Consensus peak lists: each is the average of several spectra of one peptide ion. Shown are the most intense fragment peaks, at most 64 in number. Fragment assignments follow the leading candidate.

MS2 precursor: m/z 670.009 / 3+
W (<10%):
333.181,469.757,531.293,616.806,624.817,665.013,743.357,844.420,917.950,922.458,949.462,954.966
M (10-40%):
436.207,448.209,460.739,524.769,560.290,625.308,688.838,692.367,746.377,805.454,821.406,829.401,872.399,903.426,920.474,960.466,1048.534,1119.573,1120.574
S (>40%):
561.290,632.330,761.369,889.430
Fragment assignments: y_3 (333.18) | y_4 (448.21) | y_5 (561.29) | y_6 (632.33) | y_7 (761.37) | y_8 (889.43) | y_9 (960.47) | y_17++ (954.97) | b_6 (692.37) | b_7 (805.45) | b_8 (920.47) | b_8++ (460.74) | b_9 (1048.53) | b_9++ (524.77) | b_10 (1119.57) | b_10++ (560.29) | b_12++ (688.84) | y_7-H2O (743.36) | y_8-NH3 (872.40) | y_8-H2O++ (436.21) | y_15-NH3++ (844.42) | y_16-NH3++ (917.95) | b_15-H2O++ (829.40) | b_10 iso1 (1120.57)
Potential peptides:
1. VGFKPYLDQAQEAIDSAR	99%
Modified residues: none
Molecular formula: C89H138N24O29
Monoisotopic mass: 2007.0062 Da
Intensity explained: 86%
Cleavages seen: 11 of 17
Order taken from the database: G2-Y6, S16-R18

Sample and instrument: Organism(s): Zea mays. Fragmentation | CID.